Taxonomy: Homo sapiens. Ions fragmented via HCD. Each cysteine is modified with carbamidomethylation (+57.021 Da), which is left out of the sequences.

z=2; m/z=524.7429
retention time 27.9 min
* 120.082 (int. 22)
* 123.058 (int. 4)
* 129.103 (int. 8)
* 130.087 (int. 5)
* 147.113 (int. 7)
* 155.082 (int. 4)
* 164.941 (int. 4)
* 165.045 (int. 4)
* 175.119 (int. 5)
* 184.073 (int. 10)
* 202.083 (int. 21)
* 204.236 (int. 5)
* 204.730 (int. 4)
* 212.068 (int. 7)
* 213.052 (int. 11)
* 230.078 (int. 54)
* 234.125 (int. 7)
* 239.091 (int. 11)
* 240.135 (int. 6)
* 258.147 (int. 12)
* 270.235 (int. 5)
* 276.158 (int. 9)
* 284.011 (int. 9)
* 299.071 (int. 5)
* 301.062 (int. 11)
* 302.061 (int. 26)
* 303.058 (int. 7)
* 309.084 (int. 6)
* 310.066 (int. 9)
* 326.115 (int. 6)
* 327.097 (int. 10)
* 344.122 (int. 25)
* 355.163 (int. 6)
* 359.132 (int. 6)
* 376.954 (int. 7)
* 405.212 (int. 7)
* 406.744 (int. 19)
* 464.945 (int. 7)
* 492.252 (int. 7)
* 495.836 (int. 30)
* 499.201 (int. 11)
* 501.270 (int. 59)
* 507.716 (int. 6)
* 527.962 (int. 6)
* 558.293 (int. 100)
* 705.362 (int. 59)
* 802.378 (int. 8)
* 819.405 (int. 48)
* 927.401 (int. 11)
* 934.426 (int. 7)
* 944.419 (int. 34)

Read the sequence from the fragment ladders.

Neutral mass 1047.471 Da (precursor m/z 524.7429, 2+).

y series, read from the C-terminus, starting from water plus a proton (19.018):
y1 147.113: +128.095 = K
y2 276.158: +129.045 = E
y4 501.270: +225.112 = a mass that would fit P + Q
y5 558.293: +57.023 = G
y6 705.362: +147.069 = F
y7 819.405: +114.043 = N
y8 934.426: +115.021 = D
Mass difference, last y ion to MH+: 114.05 = N

b ladder as read from the N-terminus, with a proton (1.007) as the base:
b2 230.078: +229.071 = a mass that would fit D + N
b3 344.122: +114.044 = N

The steps fix NDNFG(225.112 Da)EK, where a mass stands for residues that they leave open.

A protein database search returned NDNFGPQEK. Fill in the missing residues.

Gap 225.112 -> PQ (225.111)
Total: 1047.462 Da calculated, 1047.471 Da from the precursor.

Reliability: 99%
Assignments: 120.082 -> imm(F) | 129.103 -> y1-H2O | 130.087 -> y1-NH3 | 147.113 -> y1 | 155.082 -> internal GP | 202.083 -> a2 | 212.068 -> b2-H2O | 213.052 -> b2-NH3 | 230.078 -> b2 | 258.147 -> y2-H2O | 276.158 -> y2 | 326.115 -> b3-H2O | 327.097 -> b3-NH3 | 344.122 -> b3 | 355.163 -> internal PQE | 501.270 -> y4 | 558.293 -> y5 | 705.362 -> y6 | 802.378 -> y7-NH3 | 819.405 -> y7 | 934.426 -> y8